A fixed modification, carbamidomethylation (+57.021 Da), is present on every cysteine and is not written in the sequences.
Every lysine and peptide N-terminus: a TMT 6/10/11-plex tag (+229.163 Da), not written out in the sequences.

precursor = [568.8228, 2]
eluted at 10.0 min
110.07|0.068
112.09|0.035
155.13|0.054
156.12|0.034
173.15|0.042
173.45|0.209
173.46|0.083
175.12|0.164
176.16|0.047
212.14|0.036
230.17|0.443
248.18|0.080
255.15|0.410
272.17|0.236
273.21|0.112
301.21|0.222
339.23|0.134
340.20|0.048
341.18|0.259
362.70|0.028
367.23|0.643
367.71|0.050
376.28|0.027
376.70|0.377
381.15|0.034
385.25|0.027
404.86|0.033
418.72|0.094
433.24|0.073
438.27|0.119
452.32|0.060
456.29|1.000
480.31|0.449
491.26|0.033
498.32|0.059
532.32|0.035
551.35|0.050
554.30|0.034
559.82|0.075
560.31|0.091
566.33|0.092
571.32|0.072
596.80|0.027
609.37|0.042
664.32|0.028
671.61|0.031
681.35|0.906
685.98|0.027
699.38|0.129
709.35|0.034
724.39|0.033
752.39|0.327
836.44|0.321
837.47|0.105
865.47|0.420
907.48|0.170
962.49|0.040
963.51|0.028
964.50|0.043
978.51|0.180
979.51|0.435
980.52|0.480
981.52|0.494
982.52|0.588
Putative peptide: AHQDALPR (99%)
Modified residues: only the fixed ones; Error: +0.8 ppm; Intensity explained: 55%; Backbone bonds with an ion: 7 of 7; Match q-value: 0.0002; From protein: Carnitine O-acetyltransferase (CRAT, P43155); Position in protein: 30-37; Order not shown by the fragments: none
Peaks accounted for: [(110.07, "immonium H"), (112.09, "immonium R-NH3"), (175.12, "y1"), (230.17, "intact tag"), (255.15, "y2-NH3"), (272.17, "y2"), (273.21, "a1"), (301.21, "b1"), (341.18, "b4++"), (376.70, "b5++"), (381.15, "int HQD"), (385.25, "y3"), (418.72, "y7++"), (433.24, "b6++"), (438.27, "b2"), (456.29, "y4"), (559.82, "precursor-H2O++"), (560.31, "precursor-NH3++"), (566.33, "b3"), (571.32, "y5"), (664.32, "b4-NH3"), (681.35, "b4"), (699.38, "y6"), (724.39, "a5"), (752.39, "b5"), (836.44, "y7"), (865.47, "b6")]

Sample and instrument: The biological source of the sample is Homo sapiens. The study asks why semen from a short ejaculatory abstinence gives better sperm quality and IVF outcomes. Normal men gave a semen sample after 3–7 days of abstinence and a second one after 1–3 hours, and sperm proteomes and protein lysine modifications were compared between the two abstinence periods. Digestion enzyme: trypsin. Fragmentation was carried out by HCD, with Orbitrap Fusion as the instrument.